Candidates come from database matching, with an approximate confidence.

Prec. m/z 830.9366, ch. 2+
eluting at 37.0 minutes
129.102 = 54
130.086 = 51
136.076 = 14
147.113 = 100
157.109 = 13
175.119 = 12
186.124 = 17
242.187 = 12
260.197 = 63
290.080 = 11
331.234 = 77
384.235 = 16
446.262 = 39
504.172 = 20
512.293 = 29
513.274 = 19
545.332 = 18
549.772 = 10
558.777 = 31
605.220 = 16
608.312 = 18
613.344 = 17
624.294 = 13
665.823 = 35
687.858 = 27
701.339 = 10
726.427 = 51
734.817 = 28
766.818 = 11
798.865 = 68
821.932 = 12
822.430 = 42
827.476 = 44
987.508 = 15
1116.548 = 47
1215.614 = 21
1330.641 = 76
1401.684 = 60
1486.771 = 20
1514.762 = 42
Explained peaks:
y(1)+ 147.11
y(2)+ 260.20
y(3)+ 331.23
y(4)+ 446.26
y(5)+ 545.33
b(3)+ 384.24
b(4)+ 512.29
b(5)+ 613.34
b(6)+ 726.43
b(7)+ 827.48
b(8)+ 987.51
b(9)+ 1116.55
b(9)++ 558.78
b(10)+ 1215.61
b(10)++ 608.31
b(11)+ 1330.64
b(11)++ 665.82
b(12)+ 1401.68
b(12)++ 701.34
b(13)+ 1514.76
y(1)-H2O+ 129.10
y(1)-NH3+ 130.09
y(2)-H2O+ 242.19
y(13)-H2O+ 1486.77
b(9)-H2O++ 549.77
precursor-H2O++ 821.93
precursor-NH3++ 822.43
int. C[Carbamidomethyl]E 290.08
Suggested sequence: RQVQTLTC[Carbamidomethyl]EVDALK
Certainty: very strong, 99%
Theoretical neutral mass: 1659.8614 Da; Error: -1.7 ppm; Intensity explained: 80%; Backbone bonds with an ion: 11 of 13; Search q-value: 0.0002; Order not fixed by the main ion series: R1-V3

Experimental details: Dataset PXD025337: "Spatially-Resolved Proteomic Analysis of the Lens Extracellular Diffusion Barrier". The sample comes from Bos taurus. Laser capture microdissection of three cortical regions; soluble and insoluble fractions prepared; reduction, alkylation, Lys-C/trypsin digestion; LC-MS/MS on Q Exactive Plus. Enzyme used for proteolysis: trypsin. Precursors were fragmented using HCD; instrument: Q Exactive Plus.